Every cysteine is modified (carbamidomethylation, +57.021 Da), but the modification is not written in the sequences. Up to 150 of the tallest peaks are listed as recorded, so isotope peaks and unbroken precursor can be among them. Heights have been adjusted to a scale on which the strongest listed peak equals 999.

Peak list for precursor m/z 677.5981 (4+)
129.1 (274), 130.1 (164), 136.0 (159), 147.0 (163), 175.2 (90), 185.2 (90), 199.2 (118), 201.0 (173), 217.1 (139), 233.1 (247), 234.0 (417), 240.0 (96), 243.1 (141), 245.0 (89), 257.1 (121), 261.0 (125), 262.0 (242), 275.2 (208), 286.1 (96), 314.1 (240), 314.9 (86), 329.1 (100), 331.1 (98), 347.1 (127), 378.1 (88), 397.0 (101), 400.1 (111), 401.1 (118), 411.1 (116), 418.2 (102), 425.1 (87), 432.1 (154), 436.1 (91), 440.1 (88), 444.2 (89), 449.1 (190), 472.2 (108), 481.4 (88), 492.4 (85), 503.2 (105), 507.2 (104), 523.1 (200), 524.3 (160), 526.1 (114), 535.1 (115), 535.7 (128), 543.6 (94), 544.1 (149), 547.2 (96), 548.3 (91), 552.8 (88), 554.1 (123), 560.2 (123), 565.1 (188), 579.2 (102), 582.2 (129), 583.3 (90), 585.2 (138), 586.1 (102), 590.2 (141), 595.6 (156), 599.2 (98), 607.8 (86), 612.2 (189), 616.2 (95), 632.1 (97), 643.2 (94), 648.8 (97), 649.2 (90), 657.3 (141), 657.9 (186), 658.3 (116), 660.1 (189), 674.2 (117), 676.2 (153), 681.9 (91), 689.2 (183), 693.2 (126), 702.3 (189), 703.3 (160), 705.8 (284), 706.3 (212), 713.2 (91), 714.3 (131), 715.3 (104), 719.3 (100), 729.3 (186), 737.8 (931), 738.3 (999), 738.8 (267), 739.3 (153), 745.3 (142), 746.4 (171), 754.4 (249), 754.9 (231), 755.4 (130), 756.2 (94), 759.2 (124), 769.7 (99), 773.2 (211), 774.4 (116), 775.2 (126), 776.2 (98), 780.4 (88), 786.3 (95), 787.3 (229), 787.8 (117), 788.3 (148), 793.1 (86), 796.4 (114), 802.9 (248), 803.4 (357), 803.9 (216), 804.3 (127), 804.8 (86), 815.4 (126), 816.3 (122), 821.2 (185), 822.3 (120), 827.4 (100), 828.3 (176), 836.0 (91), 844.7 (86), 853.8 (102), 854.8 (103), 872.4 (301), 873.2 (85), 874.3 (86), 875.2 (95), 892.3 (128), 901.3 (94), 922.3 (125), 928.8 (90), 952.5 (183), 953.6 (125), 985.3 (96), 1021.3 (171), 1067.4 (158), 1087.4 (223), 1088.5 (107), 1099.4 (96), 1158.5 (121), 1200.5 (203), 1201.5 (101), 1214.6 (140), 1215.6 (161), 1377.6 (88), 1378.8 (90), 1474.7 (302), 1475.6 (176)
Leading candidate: NFSSEQQAELVPYFDHLVTNLKK
P(correct): 99%
Theoretical neutral mass: 2706.3653 Da
Precursor neutral mass: 2706.363 Da
Order not fixed by the main ion series: N1-F2, Q7-A8, L10-V11, F14-D15, V18-L21
Peak labels: y1+ = 147.0, y2+ = 275.2, y6+ = 702.3, y7+ = 815.4, y8+ = 952.5, y10+ = 1214.6, y11+ = 1377.6, y12+ = 1474.7, y12++ = 737.8, b2+ = 262.0, b4+ = 436.1, b5+ = 565.1, b6+ = 693.2, b8+ = 892.3, b9+ = 1021.3, b4-H2O+ = 418.2, b5-H2O+ = 547.2, b7-H2O+ = 803.4, a2+ = 234.0, b7+ or b14++ = 821.2, imm Y = 136.0, y8+ iso1 = 953.6, y11+ iso1 = 1378.8, y12+ iso1 = 1475.6

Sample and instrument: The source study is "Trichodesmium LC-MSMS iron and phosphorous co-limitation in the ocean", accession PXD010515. Sample source (organism): Trichodesmium erythraeum IMS101. Sample details: strain: IMS101. Digestion: trypsin. Instrument of acquisition: Orbitrap Fusion. Fragments were measured at unit resolution, so match them within 0.5 m/z.